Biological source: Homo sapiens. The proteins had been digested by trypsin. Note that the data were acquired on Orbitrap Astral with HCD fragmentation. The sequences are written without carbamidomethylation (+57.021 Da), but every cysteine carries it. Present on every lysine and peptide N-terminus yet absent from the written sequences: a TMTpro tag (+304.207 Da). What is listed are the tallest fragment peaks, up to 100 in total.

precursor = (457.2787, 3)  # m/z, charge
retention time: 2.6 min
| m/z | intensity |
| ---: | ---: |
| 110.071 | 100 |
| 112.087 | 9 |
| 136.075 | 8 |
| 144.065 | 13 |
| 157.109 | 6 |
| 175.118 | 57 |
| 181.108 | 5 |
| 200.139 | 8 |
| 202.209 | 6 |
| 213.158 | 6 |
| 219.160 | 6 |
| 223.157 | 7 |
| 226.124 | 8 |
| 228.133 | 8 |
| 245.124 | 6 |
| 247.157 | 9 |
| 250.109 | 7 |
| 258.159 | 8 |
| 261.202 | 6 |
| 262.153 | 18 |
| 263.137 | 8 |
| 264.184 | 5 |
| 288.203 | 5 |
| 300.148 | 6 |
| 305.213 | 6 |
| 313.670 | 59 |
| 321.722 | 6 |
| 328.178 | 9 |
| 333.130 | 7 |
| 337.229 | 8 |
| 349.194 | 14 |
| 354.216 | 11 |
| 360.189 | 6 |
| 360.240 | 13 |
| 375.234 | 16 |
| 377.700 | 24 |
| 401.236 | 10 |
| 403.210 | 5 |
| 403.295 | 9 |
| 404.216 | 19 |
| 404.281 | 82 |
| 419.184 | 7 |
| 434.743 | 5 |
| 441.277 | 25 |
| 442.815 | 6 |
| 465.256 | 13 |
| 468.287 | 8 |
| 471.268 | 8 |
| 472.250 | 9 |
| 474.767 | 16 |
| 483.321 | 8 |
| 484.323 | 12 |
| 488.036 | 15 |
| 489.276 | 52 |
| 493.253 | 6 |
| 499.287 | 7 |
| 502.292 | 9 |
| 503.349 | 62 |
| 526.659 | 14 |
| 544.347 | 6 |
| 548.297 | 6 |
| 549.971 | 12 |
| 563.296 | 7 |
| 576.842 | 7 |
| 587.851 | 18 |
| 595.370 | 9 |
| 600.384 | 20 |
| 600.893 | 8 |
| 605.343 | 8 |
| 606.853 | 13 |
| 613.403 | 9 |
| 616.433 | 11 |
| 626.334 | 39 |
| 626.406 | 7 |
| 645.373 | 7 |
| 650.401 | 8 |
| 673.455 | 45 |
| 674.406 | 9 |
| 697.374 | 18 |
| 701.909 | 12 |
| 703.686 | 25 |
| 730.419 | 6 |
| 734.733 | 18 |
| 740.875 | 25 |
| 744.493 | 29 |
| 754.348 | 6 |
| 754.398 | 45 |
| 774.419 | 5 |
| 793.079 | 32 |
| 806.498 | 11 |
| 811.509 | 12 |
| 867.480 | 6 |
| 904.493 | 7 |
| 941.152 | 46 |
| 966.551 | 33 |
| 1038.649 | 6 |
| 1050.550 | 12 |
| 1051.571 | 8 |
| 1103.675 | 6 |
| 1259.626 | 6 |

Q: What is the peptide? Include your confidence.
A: VVLGAHNLSR
Conf.: firm

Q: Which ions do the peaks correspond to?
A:
mz,ion
175.118,y1
262.153,y2
375.234,y3
489.276,y4
626.334,y5
313.670,y5^2+
697.374,y6
349.194,y6^2+
754.398,y7
377.700,y7^2+
867.480,y8
966.551,y9
404.281,b1
503.349,b2
616.433,b3
673.455,b4
744.493,b5
441.277,b6^2+
157.109,y1-18
245.124,y2-17
471.268,y4-18
472.250,y4-17
474.767,y9-18^2+
200.139,internal NL-28
213.158,internal VL
228.133,internal NL
110.071,imm(H)
112.087,imm(R-17)
305.213,intact tag

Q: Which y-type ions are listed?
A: y1, y2, y3, y4, y5, y6, y7, y8 and y9.

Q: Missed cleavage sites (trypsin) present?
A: No missed cleavages.